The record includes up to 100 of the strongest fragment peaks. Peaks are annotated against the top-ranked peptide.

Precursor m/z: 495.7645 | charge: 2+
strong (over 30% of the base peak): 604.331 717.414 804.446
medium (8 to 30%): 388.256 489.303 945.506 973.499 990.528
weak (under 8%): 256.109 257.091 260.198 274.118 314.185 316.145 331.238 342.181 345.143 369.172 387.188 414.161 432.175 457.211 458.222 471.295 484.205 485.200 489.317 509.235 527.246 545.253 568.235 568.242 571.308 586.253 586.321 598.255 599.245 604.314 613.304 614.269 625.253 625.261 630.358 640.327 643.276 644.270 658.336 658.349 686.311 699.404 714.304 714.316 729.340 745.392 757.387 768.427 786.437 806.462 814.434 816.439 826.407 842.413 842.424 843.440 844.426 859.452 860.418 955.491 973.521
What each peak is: 260.198: y2 +LK, 331.238: y3 +A, 388.256: y4 +G, 489.303: y5 +T, 604.331: y6 +D, 717.414: y7 +I, 804.446: y8 +S, 274.118: b2 +WS, 844.426: b8, 471.295: y5-H2O, 586.321: y6-H2O, 699.404: y7-H2O, 786.437: y8-H2O, 256.109: b2-H2O, 826.407: b8-H2O, 990.528: prec, 345.143: DTGA internal, 387.188: IDTG internal
Interpretation: WSIDTGALK (prob. 0.99)
Chemical formula: C45H71N11O14; Calculated monoisotopic mass: 989.5182 Da; Matched intensity: 65%; Order not shown by the fragments: none

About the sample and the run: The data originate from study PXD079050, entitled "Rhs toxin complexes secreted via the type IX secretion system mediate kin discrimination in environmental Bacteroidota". Derived from Chryseobacterium nematophagum. Sample details: material: culture supernatant (secreted proteins); genotype: wild type; time: overnight culture; extract: TCA precipitation. Peptides were generated by digestion with trypsin. Instrument of acquisition: timsTOF HT.